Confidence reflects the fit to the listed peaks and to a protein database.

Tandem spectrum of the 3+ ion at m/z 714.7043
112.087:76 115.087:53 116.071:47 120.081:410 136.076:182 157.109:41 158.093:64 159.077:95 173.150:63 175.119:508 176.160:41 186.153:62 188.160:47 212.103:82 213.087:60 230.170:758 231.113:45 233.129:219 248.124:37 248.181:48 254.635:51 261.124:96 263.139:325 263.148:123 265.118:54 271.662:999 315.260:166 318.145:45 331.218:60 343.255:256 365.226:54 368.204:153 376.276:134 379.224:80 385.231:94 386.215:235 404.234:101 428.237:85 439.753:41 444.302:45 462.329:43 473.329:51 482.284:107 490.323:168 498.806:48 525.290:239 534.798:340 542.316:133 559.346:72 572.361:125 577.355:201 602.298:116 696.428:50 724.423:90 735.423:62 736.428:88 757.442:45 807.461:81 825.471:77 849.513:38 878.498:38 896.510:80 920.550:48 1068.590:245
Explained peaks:
mz,ion
175.119,y1+
331.218,y2+
542.316,y4+
271.662,y4++
343.255,b1+
490.323,b2+
577.355,b3+
724.423,b4+
825.471,b5+
896.510,b6+
157.109,y1-H2O+
158.093,y1-NH3+
428.237,y3-NH3+
525.290,y4-NH3+
263.148,y4-NH3++
559.346,b3-H2O+
807.461,b5-H2O+
878.498,b6-H2O+
315.260,a1+
462.329,a2+
696.428,a4+
212.103,internal PN
213.087,internal DP
368.204,internal PNR
112.087,Imm-R-NH3
120.081,Imm-F
230.170,tag ion
Top candidate: (tmt)-LFSFTAANGFAEDPNRR
Confidence: almost certain
Mods: a TMT 6/10/11-plex tag on the N-terminus | Elemental formula: C93[13C]4H145N26[15N]O28 | Mass error: +2.5 ppm | Share of listed intensity explained: 59% | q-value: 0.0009

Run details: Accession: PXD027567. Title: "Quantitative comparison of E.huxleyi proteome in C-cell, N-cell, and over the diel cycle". Organism of origin: Emiliania huxleyi. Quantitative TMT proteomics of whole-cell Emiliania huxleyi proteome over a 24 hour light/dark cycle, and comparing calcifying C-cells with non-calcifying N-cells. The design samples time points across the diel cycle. Proteins were digested with trypsin. Mass spectrometer Q Exactive HF, fragmentation HCD.